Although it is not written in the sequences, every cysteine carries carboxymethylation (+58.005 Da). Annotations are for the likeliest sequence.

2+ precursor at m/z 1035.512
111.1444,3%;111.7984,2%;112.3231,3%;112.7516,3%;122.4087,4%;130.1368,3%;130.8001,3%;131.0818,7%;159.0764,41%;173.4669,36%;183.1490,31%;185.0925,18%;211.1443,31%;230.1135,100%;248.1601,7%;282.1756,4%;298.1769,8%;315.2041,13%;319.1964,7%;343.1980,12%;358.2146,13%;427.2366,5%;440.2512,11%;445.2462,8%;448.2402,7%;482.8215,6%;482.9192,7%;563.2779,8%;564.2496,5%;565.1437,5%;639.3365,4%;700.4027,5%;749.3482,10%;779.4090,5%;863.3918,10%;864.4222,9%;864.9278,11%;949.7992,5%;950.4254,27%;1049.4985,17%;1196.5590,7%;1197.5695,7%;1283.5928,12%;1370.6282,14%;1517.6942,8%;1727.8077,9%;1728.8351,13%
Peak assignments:
  248.1601 y2 +TK
  319.1964 y3 +A
  448.2402 y4 +E
  749.3482 y6 +WD
  863.3918 y7 +N
  950.4254 y8 +S
  1049.4985 y9 +V
  1196.5590 y10 +F
  1283.5928 y11 +S
  1370.6282 y12 +S
  1517.6942 y13 +F
  1727.8077 y15 +PI
  864.4222 y15 2+
  159.0764 b2 +SA
  230.1135 b3 +A
  343.1980 b4 +L
  440.2512 b5 +P
  700.4027 b7 +IF
  131.0818 a2
  315.2041 a4
  183.1490 internal LP-CO
  211.1443 internal LP
  358.2146 internal PIF
  445.2462 internal PIFS
  864.9278 y15 2+ iso1
  1197.5695 y10 iso1
Sequences that fit:
1. SAALPIFSSFVSNWDEATK (prob. 99%)
PTMs: none | Calculated mass: 2069.0106 Da | Share of listed intensity explained: 74% | Measured neutral mass: 2069.009 Da

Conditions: Sampled organism(s): Homo sapiens. Experimental condition: material: immortalized podocytes, streptavidin pulldown. Enzymatic digestion was performed using trypsin. Mass spectrometer: Orbitrap Fusion.